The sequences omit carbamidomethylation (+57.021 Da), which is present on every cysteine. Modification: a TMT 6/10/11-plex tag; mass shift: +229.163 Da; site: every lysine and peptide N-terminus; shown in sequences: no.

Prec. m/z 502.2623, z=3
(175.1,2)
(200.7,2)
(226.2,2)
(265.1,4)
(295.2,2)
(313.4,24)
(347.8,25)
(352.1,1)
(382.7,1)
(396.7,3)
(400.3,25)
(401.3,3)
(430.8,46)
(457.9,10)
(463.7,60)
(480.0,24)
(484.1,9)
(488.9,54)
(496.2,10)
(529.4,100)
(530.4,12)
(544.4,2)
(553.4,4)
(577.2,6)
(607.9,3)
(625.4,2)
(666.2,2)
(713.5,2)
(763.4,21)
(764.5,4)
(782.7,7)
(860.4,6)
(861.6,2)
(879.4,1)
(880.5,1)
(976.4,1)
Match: SIVPSS(+79.97)PQPQR (secure)
Modified residues: phosphorylation on S6
Formula: C59[13C]4H107N17[15N]O22P
Calculated monoisotopic mass: 1503.7649 Da
Explained intensity: 55%
Precursor neutral mass: 1503.765 Da
What each peak is:
  175.1 y1
  313.4 y5^2+
  347.8 y6-H3PO4^2+
  396.7 y6^2+
  400.3 y3
  401.3 y3 M+1
  488.9 y8^2+
  496.2 p-H2O^3+
  529.4 b3
  530.4 b3 M+1
  544.4 b8-H2O^2+
  625.4 y5
  666.2 b10^2+
  713.5 b5
  976.4 y8

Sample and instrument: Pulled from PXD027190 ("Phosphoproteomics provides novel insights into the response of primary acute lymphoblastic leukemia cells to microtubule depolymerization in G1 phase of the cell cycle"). Sample organism: Homo sapiens. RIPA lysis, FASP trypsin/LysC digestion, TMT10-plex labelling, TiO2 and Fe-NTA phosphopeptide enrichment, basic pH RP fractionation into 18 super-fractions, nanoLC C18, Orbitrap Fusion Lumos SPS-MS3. Proteolysis was carried out with trypsin. The experiment used Orbitrap Fusion Lumos as its mass spectrometer. Fragments were measured at unit resolution, so match them within 0.5 m/z.